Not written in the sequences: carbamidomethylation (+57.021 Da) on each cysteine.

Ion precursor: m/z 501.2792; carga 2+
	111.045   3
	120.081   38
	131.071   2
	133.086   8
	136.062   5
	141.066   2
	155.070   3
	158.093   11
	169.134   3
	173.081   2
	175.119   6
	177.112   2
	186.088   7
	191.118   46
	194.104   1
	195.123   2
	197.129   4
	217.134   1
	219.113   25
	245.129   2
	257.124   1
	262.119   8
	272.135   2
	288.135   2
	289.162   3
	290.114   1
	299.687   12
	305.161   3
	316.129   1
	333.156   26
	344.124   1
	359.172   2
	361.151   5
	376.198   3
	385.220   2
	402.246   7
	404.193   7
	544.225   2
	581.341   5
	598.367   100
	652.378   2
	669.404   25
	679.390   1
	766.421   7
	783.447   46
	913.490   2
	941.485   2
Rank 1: AFNAPVINR (confidence 99%)
Mods: none | Chemical formula: C45H72N14O12 | Calculated mass: 1000.5454 Da | Error: -1.6 ppm | Share of listed intensity explained: 89% | Backbone bonds with an ion: 6 of 8 | Organism: Homo sapiens | Observed mass: 1000.544 Da
Identified fragments: 120.081 immonium F, 158.093 y_1-NH3, 169.134 int PV-CO, 175.119 y_1, 186.088 int NA, 191.118 a_2, 197.129 int PV, 219.113 b_2, 262.119 int FN, 272.135 y_2-NH3, 289.162 y_2, 299.687 y_5++, 305.161 a_3, 316.129 b_3-NH3, 333.156 b_3, 376.198 a_4, 385.220 y_3-NH3, 402.246 y_3, 404.193 b_4, 581.341 y_5-NH3, 598.367 y_5, 652.378 y_6-NH3, 669.404 y_6, 766.421 y_7-NH3, 783.447 y_7, 913.490 y_8-NH3

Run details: The sample under study is from Homo sapiens. Sample details: strain: SH-SY5Y; material: cells; genotype: tetracycline-inducible TrkA expression, induced; treatment: NGF with and without cycloheximide, unstimulated control (SILAC mix); method: Q Exactive, triple SILAC labelling; extract: phosphopeptides, SCX fractionation and TiO2 enrichment; silac time points: 0 min, 120 min, 120 min with cycloheximide; fraction: SCX S02_S12. Fragmentation: HCD.